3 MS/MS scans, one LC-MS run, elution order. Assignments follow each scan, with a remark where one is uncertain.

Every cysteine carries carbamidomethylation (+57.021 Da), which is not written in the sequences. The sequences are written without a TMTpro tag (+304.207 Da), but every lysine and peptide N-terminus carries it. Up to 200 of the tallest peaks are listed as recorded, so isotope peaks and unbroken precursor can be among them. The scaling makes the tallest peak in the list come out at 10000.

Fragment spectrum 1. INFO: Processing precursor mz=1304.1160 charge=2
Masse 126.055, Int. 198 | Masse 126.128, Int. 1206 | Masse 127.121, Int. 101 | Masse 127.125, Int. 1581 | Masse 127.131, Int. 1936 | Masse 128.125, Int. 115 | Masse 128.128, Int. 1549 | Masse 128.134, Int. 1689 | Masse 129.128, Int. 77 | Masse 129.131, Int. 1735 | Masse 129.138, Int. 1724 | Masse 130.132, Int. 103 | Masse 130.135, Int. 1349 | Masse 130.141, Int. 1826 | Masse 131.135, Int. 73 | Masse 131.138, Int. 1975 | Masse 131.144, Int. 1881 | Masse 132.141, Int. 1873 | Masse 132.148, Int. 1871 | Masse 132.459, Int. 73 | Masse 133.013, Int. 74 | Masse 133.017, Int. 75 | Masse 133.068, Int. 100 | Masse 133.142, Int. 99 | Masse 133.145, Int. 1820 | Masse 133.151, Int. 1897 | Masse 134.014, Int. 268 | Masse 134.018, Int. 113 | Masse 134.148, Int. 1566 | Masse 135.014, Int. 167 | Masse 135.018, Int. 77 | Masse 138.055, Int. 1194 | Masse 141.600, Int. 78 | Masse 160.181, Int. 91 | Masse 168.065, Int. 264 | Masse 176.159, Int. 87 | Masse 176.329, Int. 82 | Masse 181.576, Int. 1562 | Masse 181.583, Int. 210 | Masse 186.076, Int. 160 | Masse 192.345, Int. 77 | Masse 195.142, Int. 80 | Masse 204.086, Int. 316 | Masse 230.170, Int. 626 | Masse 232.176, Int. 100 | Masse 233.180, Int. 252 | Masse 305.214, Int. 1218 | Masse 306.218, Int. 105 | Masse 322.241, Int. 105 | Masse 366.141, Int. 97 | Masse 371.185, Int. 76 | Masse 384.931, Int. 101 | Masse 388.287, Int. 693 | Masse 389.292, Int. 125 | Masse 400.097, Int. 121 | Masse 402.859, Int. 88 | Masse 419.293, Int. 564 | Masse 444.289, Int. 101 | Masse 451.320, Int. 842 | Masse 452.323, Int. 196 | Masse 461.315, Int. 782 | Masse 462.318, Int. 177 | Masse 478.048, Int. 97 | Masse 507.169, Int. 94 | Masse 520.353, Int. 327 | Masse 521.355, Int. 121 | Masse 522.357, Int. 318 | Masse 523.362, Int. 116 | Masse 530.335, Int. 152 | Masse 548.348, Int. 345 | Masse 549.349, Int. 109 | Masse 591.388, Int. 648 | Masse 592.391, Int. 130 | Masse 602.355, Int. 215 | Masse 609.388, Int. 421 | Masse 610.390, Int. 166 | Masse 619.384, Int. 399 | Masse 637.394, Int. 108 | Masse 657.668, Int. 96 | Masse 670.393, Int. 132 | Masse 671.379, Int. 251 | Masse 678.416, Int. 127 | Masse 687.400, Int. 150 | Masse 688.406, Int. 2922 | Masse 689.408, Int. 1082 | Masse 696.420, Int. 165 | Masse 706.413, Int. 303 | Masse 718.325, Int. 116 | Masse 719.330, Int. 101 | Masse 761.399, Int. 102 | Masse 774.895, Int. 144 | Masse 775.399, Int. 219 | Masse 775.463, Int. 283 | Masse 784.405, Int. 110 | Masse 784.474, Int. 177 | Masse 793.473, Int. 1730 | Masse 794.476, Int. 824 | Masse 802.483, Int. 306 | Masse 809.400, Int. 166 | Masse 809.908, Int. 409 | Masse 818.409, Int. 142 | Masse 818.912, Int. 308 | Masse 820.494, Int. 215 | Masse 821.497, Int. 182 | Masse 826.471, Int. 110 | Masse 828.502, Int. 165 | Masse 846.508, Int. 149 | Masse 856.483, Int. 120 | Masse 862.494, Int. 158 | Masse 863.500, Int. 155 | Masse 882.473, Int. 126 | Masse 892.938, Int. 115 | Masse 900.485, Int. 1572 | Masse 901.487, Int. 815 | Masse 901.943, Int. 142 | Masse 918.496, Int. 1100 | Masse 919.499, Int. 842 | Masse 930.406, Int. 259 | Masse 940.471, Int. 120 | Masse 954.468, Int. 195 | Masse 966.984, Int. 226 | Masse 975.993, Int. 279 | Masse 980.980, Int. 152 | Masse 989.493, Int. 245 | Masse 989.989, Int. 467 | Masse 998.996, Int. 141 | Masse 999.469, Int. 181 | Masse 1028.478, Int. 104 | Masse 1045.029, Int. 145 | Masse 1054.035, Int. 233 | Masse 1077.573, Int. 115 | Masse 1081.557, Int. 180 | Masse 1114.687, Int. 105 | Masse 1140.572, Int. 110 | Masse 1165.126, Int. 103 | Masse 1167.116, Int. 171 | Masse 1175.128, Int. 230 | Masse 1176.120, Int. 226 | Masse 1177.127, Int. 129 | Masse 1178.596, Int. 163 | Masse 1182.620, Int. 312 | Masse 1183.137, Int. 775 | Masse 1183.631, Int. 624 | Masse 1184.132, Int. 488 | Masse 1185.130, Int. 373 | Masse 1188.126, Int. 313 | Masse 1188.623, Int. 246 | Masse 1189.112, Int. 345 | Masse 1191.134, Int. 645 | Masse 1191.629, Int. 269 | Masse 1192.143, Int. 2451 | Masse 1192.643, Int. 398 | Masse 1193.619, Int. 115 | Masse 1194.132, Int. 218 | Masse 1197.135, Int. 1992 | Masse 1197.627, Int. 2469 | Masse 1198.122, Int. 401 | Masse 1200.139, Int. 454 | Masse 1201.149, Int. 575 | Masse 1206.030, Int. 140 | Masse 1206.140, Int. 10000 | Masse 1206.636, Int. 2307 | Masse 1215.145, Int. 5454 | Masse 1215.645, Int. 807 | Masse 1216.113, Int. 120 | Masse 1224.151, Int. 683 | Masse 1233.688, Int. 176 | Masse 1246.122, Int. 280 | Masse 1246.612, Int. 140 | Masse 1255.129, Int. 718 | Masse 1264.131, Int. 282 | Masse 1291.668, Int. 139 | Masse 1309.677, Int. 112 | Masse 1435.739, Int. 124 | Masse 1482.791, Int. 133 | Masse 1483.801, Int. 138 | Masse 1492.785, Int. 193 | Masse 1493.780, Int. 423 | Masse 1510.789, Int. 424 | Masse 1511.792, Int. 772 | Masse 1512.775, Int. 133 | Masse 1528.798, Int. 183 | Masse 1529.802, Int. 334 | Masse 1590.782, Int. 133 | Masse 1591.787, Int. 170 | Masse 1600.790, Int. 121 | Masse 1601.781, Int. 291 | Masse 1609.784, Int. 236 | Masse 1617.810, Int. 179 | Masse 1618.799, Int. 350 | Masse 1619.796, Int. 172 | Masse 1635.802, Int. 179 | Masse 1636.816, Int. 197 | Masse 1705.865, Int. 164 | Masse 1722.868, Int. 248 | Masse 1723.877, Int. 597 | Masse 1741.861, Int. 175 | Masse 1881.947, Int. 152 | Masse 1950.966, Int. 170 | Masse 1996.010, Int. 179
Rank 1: RSAS[Phospho]PDYNRTNS[Phospho]PSSAK as its M+1 isotope
Chance of being right: 95%
Explained peaks:
- 126.128: tag reporter
- 127.121: tag reporter
- 127.125: tag reporter
- 127.131: tag reporter
- 128.125: tag reporter
- 128.128: tag reporter
- 128.134: tag reporter
- 129.128: tag reporter
- 129.131: tag reporter
- 129.138: tag reporter
- 130.132: tag reporter
- 130.135: tag reporter
- 130.141: tag reporter
- 131.135: tag reporter
- 131.138: tag reporter
- 131.144: tag reporter
- 132.141: tag reporter
- 132.148: tag reporter
- 133.142: tag reporter
- 133.145: tag reporter
- 133.151: tag reporter
- 134.148: tag reporter
- 305.214: cleaved tag
- 306.218: cleaved tag 13C
- 451.320: y1+
- 452.323: y1+ 13C
- 461.315: b1+
- 462.318: b1+ 13C
- 520.353: a2+
- 521.355: a2+ 13C
- 522.357: y2+
- 523.362: y2+ 13C
- 530.335: b2-H2O+
- 548.348: b2+
- 549.349: b2+ 13C
- 591.388: a3+
- 592.391: a3+ 13C
- 602.355: b3-NH3+
- 609.388: y3+
- 610.390: y3+ 13C
- 619.384: b3+
- 678.416: y4-H2O+
- 688.406: b4-H3PO4+
- 689.408: b4-H3PO4+ 13C
- 696.420: y4+
- 774.895: b11-H3PO4++
- 775.399: b11-H3PO4++ 13C
- 775.463: y5-H2O+
- 793.473: y5+
- 794.476: y5+ 13C
- 862.494: y6-H3PO4+
- 863.500: y6-H3PO4+ 13C
- 900.485: b6-H3PO4+
- 901.487: b6-H3PO4+ 13C
- 1233.688: y9-H3PO4+
- 1510.789: y11-H3PO4+
- 1511.792: y11-H3PO4+ 13C
- 1722.868: y13-H3PO4+
- 1723.877: y13-H3PO4+ 13C

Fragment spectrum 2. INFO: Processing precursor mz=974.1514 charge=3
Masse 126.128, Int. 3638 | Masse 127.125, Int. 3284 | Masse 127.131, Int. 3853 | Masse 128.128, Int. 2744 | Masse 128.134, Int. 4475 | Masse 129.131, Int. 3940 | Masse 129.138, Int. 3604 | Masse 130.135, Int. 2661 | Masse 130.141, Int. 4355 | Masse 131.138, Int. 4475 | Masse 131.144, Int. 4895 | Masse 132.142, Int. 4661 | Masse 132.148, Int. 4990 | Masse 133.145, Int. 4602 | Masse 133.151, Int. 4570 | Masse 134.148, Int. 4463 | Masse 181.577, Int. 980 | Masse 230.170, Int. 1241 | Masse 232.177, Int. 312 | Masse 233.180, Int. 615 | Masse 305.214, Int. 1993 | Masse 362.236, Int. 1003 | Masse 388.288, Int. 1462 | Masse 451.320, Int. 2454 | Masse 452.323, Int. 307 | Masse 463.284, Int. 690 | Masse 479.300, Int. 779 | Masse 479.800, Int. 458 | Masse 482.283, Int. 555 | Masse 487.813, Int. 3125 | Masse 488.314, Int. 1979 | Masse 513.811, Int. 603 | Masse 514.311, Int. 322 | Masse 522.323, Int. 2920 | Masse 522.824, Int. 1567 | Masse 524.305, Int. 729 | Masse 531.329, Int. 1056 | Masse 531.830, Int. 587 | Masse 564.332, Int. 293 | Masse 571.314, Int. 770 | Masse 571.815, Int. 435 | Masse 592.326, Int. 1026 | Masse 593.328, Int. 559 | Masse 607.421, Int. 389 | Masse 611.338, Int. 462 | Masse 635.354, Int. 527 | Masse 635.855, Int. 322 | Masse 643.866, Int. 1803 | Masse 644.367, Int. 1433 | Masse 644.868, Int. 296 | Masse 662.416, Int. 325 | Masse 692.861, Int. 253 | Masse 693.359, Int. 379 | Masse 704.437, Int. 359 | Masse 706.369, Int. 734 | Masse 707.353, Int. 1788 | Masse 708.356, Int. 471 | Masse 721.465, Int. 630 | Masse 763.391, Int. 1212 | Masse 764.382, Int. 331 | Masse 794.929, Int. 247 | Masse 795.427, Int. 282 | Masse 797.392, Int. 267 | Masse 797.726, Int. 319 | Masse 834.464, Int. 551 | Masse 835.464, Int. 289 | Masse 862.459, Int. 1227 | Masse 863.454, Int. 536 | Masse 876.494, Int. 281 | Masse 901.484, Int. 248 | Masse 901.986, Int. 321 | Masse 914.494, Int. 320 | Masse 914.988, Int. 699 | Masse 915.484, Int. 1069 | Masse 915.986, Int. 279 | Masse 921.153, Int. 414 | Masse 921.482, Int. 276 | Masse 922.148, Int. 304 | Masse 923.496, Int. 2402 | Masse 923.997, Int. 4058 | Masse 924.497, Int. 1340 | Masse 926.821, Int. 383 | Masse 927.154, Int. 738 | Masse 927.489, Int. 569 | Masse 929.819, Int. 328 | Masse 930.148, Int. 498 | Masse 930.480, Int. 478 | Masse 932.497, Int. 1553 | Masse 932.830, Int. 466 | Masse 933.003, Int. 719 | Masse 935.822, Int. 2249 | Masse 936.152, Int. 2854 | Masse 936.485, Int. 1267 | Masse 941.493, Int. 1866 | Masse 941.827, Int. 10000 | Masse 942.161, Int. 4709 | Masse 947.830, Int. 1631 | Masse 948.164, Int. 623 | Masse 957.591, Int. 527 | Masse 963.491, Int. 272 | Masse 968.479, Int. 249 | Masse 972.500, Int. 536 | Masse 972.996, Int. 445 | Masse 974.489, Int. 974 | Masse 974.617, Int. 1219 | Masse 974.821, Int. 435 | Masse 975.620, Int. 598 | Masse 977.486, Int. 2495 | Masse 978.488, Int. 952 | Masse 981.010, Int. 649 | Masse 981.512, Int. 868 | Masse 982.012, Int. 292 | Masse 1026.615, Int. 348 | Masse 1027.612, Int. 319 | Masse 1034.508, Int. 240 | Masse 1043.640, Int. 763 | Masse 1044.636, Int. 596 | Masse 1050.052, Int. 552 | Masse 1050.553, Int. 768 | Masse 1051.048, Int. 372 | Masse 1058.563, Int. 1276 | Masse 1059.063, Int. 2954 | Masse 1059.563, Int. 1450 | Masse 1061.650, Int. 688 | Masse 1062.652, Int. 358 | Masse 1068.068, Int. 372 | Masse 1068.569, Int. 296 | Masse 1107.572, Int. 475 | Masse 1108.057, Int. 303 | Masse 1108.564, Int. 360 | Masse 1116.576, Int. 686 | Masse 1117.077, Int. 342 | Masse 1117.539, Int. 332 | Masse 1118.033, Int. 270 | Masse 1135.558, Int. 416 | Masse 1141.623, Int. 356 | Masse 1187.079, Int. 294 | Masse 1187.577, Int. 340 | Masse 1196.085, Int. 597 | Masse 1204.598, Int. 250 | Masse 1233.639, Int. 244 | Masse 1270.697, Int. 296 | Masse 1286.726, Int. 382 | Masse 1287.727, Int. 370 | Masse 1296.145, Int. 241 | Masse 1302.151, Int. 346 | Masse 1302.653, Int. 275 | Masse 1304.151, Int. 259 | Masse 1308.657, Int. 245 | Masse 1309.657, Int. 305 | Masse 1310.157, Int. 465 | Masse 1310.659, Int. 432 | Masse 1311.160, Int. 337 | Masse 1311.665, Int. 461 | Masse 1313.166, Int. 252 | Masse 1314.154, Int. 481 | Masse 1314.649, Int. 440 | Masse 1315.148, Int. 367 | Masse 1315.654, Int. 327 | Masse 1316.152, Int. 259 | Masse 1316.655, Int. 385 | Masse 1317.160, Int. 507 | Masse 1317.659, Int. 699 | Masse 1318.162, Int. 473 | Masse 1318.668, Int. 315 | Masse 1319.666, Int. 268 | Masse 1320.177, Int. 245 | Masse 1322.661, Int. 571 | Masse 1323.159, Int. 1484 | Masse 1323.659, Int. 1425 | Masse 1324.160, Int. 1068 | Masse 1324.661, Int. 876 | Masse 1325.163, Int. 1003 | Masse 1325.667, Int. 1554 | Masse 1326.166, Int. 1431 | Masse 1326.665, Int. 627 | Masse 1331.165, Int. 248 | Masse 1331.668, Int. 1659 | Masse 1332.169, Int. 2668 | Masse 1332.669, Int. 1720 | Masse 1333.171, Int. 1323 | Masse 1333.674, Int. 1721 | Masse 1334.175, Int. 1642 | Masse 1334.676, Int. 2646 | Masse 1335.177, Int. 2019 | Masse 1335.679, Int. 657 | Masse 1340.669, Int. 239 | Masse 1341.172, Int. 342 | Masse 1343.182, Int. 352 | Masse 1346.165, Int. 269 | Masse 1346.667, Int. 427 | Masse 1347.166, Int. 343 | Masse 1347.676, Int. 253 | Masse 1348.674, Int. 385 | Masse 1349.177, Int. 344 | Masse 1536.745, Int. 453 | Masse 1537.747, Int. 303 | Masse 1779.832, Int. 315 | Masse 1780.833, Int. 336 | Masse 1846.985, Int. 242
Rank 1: GTENGVN[Deamidated]GTVTSNGADS[Phospho]PRNRK
Chance of being right: 90%
Explained peaks:
- 126.128: tag reporter
- 127.125: tag reporter
- 127.131: tag reporter
- 128.128: tag reporter
- 128.134: tag reporter
- 129.131: tag reporter
- 129.138: tag reporter
- 130.135: tag reporter
- 130.141: tag reporter
- 131.138: tag reporter
- 131.144: tag reporter
- 132.142: tag reporter
- 132.148: tag reporter
- 133.145: tag reporter
- 133.151: tag reporter
- 134.148: tag reporter
- 305.214: cleaved tag
- 362.236: b1+
- 451.320: y1+
- 452.323: y1+ 13C
- 463.284: b2+
- 479.300: y5-NH3++
- 479.800: y5-NH3++ 13C
- 487.813: y5++
- 488.314: y5++ 13C
- 522.323: y6-H3PO4++
- 522.824: y6-H3PO4++ 13C
- 524.305: int(PRNR)
- 564.332: a3+
- 571.314: y6++
- 571.815: y6++ 13C
- 592.326: b3+
- 593.328: b3+ 13C
- 607.421: y2+
- 643.866: y9-H3PO4++
- 644.367: y9-H3PO4++ 13C
- 644.868: y9-H3PO4++ 13C2
- 692.861: y9++
- 693.359: y9++ 13C
- 704.437: y3-NH3+
- 706.369: b4+
- 721.465: y3+
- 763.391: b5+
- 794.929: y12-H3PO4++
- 795.427: y12-H3PO4++ 13C
- 834.464: a6+
- 835.464: a6+ 13C
- 862.459: b6+
- 863.454: b6+ 13C
- 923.496: y15-H3PO4++
- 923.997: y15-H3PO4++ 13C
- 924.497: y15-H3PO4++ 13C2
- 941.493: prec-H3PO4+++
- 957.591: y5-NH3+
- 968.479: prec-NH3+++
- 977.486: b7+
- 978.488: b7+ 13C
- 981.010: y16-H3PO4++
- 981.512: y16-H3PO4++ 13C
- 982.012: y16-H3PO4++ 13C2
- 1034.508: b8+
- 1043.640: y6-H3PO4+
- 1044.636: y6-H3PO4+ 13C
- 1059.063: y18-H3PO4++
- 1059.563: y18-H3PO4++ 13C
- 1117.539: b9-H2O+
- 1135.558: b9+
- 1141.623: y6+
- 1286.726: y9-H3PO4+
- 1287.727: y9-H3PO4+ 13C
- 1536.745: b13+
- 1537.747: b13+ 13C
- 1779.832: b16+
- 1780.833: b16+ 13C

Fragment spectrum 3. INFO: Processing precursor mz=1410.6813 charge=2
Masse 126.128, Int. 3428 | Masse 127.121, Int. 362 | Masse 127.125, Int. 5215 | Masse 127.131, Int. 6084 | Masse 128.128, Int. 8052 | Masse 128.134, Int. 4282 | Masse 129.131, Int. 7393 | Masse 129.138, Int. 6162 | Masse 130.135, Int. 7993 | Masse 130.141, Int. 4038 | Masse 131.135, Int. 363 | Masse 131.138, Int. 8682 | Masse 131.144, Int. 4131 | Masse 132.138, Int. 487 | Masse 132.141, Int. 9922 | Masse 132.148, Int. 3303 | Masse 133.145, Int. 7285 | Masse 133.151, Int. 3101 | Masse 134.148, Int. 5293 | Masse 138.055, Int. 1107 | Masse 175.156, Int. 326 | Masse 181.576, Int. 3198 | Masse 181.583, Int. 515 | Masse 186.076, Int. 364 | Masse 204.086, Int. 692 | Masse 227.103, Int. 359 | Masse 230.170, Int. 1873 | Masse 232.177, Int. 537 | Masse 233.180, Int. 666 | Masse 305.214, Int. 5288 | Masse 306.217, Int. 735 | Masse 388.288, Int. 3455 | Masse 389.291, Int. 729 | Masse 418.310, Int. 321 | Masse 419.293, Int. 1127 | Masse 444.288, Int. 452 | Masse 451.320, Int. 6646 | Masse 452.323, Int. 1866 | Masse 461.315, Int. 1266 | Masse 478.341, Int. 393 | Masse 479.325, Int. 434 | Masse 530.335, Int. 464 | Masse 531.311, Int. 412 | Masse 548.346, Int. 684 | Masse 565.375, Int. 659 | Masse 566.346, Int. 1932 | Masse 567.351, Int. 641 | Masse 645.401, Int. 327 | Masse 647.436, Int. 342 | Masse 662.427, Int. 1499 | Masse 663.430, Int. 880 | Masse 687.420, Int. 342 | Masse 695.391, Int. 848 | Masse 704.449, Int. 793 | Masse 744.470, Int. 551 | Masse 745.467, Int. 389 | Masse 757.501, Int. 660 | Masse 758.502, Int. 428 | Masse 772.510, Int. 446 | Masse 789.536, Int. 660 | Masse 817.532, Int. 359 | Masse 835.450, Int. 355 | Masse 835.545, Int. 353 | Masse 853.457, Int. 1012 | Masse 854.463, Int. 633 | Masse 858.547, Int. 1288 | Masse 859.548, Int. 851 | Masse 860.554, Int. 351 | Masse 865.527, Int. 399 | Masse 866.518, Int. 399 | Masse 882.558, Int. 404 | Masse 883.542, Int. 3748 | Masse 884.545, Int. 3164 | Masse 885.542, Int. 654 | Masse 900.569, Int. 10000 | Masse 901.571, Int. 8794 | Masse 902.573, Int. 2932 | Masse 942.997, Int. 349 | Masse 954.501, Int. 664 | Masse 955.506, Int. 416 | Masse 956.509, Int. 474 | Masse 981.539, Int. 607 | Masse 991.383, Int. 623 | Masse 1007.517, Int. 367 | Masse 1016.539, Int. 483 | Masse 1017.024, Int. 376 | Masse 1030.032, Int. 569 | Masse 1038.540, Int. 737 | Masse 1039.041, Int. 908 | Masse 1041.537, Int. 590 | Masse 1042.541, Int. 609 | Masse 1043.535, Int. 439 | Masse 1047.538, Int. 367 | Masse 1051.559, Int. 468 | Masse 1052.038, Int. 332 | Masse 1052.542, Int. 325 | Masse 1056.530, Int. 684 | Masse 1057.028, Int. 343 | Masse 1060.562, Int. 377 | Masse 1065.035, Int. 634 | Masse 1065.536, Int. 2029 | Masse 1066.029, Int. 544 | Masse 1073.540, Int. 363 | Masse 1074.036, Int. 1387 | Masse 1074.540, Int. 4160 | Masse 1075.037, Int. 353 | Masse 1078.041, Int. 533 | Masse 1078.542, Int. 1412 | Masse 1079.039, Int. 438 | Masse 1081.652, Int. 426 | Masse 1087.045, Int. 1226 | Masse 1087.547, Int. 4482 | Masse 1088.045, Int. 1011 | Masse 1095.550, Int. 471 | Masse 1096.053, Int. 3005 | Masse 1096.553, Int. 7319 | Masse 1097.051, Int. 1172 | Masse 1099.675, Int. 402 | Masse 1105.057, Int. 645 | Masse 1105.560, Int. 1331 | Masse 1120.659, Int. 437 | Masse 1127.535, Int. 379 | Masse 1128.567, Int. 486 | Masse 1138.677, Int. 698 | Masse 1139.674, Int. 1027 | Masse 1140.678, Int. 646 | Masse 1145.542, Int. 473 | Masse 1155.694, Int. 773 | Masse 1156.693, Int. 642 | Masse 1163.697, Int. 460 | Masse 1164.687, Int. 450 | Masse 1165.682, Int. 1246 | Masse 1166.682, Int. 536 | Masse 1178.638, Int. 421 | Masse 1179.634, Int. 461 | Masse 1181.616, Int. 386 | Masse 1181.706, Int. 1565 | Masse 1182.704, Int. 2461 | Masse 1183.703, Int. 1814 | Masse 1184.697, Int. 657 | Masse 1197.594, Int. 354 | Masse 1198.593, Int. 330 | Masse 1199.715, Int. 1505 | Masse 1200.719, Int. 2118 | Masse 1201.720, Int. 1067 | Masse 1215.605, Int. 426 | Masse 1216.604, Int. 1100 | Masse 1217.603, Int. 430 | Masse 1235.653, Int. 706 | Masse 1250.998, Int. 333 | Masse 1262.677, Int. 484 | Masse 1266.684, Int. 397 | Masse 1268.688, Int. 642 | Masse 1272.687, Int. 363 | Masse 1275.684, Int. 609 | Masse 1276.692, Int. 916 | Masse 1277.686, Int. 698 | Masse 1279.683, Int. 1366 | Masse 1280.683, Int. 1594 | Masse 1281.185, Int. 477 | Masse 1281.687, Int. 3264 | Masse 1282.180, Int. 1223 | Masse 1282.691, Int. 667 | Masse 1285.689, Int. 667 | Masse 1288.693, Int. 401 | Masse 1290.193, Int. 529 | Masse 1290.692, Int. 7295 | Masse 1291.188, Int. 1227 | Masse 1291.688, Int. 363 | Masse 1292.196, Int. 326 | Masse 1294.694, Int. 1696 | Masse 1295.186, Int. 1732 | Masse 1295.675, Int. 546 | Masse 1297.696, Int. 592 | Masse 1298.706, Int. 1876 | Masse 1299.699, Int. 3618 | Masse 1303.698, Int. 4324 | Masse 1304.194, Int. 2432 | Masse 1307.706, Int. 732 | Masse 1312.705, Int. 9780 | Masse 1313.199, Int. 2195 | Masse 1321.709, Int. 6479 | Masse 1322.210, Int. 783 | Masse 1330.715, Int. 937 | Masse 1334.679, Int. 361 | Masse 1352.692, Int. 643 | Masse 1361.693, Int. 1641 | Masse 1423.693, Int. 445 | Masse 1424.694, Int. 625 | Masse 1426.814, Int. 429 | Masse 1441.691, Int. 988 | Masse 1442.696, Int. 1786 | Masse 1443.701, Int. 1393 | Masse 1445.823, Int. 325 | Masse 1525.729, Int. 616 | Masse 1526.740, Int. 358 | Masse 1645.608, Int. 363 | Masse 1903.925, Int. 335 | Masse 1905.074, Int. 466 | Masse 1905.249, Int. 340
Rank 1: RSRLT[Phospho]PTT[Phospho]PESSSTGTEDK as its M+2 isotope
Chance of being right: 45%
Alternatives: RSRLT[Phospho]PTTPES[Phospho]SSTGTEDK as its M+2 isotope (30%); RSRLT[Phospho]PT[Phospho]TPESSSTGTEDK as its M+2 isotope (10%)
Explained peaks, taking the likeliest candidate:
- 126.128: tag reporter
- 127.121: tag reporter
- 127.125: tag reporter
- 127.131: tag reporter
- 128.128: tag reporter
- 128.134: tag reporter
- 129.131: tag reporter
- 129.138: tag reporter
- 130.135: tag reporter
- 130.141: tag reporter
- 131.135: tag reporter
- 131.138: tag reporter
- 131.144: tag reporter
- 132.138: tag reporter
- 132.141: tag reporter
- 132.148: tag reporter
- 133.145: tag reporter
- 133.151: tag reporter
- 134.148: tag reporter
- 305.214: cleaved tag
- 306.217: cleaved tag 13C
- 451.320: y1+
- 452.323: y1+ 13C
- 461.315: b1+
- 530.335: b2-H2O+
- 548.346: b2+
- 566.346: y2+
- 567.351: y2+ 13C
- 687.420: b3-NH3+
- 695.391: y3+
- 704.449: b3+
- 789.536: a4+
- 817.532: b4+
- 835.450: y5-H2O+
- 853.457: y5+
- 854.463: y5+ 13C
- 900.569: b5-H3PO4+
- 901.571: b5-H3PO4+ 13C
- 902.573: b5-H3PO4+ 13C2
- 954.501: y6+
- 955.506: y6+ 13C
- 956.509: y6+ 13C2
- 1041.537: y7+
- 1042.541: y7+ 13C
- 1043.535: y7+ 13C2
- 1128.567: y8+
- 1178.638: b7-H2O+
- 1179.634: b7-H2O+ 13C
- 1197.594: y9-H2O+
- 1198.593: y9-H2O+ 13C
- 1215.605: y9+
- 1216.604: y9+ 13C
- 1217.603: y9+ 13C2
- 1279.683: b8-H3PO4+
- 1280.683: b8-H3PO4+ 13C
- 1281.687: b8-H3PO4+ 13C2
- 1282.691: b8-H3PO4+ 13C3
- 1423.693: y11-H2O+
- 1424.694: y11-H2O+ 13C
- 1441.691: y11+
- 1442.696: y11+ 13C
- 1443.701: y11+ 13C2

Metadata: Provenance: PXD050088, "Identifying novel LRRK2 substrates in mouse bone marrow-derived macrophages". The sample was taken from Mus musculus. The sample: material: bone marrow-derived macrophages. Digestion was done with trypsin. The instrument was Orbitrap Eclipse, and the fragmentation method was HCD.